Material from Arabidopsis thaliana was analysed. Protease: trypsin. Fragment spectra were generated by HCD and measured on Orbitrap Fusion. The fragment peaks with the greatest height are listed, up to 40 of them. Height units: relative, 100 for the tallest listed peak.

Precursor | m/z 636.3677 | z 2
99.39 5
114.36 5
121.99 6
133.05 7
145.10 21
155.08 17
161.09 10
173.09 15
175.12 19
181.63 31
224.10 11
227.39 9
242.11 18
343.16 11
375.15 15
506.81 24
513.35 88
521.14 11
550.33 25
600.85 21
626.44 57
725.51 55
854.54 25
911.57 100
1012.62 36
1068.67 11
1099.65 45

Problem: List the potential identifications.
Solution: ATSTGEVLPIKR
Confidence: high, 99%
Not ruled out: none close

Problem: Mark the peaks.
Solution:
- 175.12: y1 +R
- 513.35: y4 +PIK
- 626.44: y5 +L
- 725.51: y6 +V
- 854.54: y7 +E
- 911.57: y8 +G
- 1012.62: y9 +T
- 506.81: y9(2+)
- 1099.65: y10 +S
- 550.33: y10(2+)
- 600.85: y11(2+) +T
- 173.09: b2 +AT
- 155.08: b2-H2O
- 242.11: b3-H2O
- 343.16: b4-H2O
- 145.10: a2
- 375.15: internal STGE

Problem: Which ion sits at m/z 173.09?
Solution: The identity of the m/z 173.09 peak is b2: the first 2 residues (AT), charge 1+.